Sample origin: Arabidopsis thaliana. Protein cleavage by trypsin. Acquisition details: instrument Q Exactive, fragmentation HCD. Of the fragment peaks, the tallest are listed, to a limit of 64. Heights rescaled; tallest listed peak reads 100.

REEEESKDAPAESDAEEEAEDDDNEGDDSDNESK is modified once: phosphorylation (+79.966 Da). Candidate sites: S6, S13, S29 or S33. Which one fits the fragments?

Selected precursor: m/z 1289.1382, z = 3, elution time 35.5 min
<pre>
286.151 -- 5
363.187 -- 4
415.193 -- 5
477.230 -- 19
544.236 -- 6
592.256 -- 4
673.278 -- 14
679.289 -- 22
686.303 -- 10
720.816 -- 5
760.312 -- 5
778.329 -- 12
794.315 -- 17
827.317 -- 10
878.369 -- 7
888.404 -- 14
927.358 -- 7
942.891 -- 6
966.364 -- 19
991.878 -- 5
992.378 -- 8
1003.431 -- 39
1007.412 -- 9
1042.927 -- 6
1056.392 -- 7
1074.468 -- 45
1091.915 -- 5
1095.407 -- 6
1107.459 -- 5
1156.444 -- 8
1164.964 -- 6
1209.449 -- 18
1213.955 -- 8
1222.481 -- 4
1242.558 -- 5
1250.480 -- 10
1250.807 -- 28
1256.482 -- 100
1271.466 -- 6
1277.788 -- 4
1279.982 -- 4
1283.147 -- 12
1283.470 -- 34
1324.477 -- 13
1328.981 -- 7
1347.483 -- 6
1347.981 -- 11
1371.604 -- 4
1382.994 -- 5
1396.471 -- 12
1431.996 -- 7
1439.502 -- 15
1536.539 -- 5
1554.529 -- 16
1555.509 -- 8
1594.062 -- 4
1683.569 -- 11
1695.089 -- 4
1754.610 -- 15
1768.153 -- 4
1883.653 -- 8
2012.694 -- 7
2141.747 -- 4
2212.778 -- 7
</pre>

The fragment evidence, b7+ at 888.404, b8+ at 1003.431 and b9+ at 1074.468, agrees with S13 but not with S6. It is S13, and not S29, that fits y6+ at 679.289, y9+ at 966.364 and y11+ at 1209.449. Placement on S13 fits y4+ at 477.230, y6+ at 679.289 and y9+ at 966.364; placement on S33 does not. The location is S13: REEEESKDAPAES(ph)DAEEEAEDDDNEGDDSDNESK.

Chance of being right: 99%
Explained peaks: b2+ = 286.151, y3+ = 363.187, b3+ = 415.193, y4+ = 477.230, b4+ = 544.236, y5+ = 592.256, b5+ = 673.278, y6+ = 679.289, b12++ = 686.303, b13-H3PO4++ = 720.816, b6+ = 760.312, b14-H3PO4++ = 778.329, y7+ = 794.315, b14++ = 827.317, b16-H3PO4++ = 878.369, b7+ = 888.404, b16++ = 927.358, b17-H3PO4++ = 942.891, y9+ = 966.364, b17++ = 991.878, b17++ M+1 = 992.378, b8+ = 1003.431, b18-H3PO4++ = 1007.412, b19-H3PO4++ = 1042.927, b18++ = 1056.392, b9+ = 1074.468, b19++ = 1091.915, y10+ = 1095.407, b20-H3PO4++ = 1107.459, b20++ = 1156.444, b21-H3PO4++ = 1164.964, y11+ = 1209.449, b21++ = 1213.955, b22-H3PO4++ = 1222.481, b11+ = 1242.558, parent-H3PO4+++ = 1256.482, b22++ = 1271.466, b23-H3PO4++ = 1279.982, parent-NH3+++ = 1283.470, y12+ = 1324.477, b23++ = 1328.981, y25-H3PO4++ = 1347.483, y25-H3PO4++ M+1 = 1347.981, b12+ = 1371.604, y26-H3PO4++ = 1382.994, y25++ = 1396.471, y26++ = 1431.996, y13+ = 1439.502, b27++ = 1536.539, y14+ = 1554.529, b28++ = 1594.062, y15+ = 1683.569, b30++ = 1695.089, y16+ = 1754.610, y17+ = 1883.653, y18+ = 2012.694, y19+ = 2141.747, y20+ = 2212.778